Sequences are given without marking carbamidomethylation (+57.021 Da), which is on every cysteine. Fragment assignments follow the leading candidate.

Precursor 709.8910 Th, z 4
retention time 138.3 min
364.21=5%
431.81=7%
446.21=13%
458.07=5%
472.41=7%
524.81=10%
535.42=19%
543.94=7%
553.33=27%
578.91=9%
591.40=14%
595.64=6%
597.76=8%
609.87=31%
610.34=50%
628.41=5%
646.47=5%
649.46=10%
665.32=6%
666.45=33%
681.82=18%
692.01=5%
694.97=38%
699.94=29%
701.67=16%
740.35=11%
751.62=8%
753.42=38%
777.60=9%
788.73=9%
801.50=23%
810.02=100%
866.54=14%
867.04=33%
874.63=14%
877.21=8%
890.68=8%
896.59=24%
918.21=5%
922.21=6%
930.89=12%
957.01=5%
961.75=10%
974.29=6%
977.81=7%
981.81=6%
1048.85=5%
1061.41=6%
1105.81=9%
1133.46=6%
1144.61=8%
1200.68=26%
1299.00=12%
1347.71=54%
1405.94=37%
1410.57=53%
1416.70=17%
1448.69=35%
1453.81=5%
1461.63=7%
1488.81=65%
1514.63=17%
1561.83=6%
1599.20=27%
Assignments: 524.81 y9^2+, 666.45 y11^2+, 694.97 y12^2+, 810.02 y14^2+, 866.54 y15^2+, 930.89 y16^2+, 974.29 y17^2+, 777.60 b7, 890.68 b8, 446.21 b8^2+, 1105.81 b10, 553.33 b10^2+, 610.34 b11^2+, 1347.71 b12, 1448.69 b13, 753.42 b14^2+, 646.47 b6-H2O, 1200.68 b11-H2O, 665.32 b12-H2O^2+, 1144.61 b21-H2O^2+
Proposed sequence: AKHETPLLSQLETGPWPSFVSDIKR, 99%
Formula: C129H202N34O38
Precursor mass error: +15.1 ppm
Bond coverage: 9 of 24
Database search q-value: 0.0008
Protein match: Sulfite reductase, dissimilatory-type, subunit alpha (dsrA, A0A975GRQ8)

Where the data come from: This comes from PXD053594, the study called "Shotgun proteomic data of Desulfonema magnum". Organism of origin: Desulfonema magnum str. Montpellier. Experimental condition: material: cells; medium: butyrate; extract: whole-cell lysate, in-solution tryptic digest (shotgun). Proteolytic enzyme: trypsin. The experiment used Bruker Daltonics amaZon series as its mass spectrometer. MS2 resolution: low (0.5 m/z tolerance).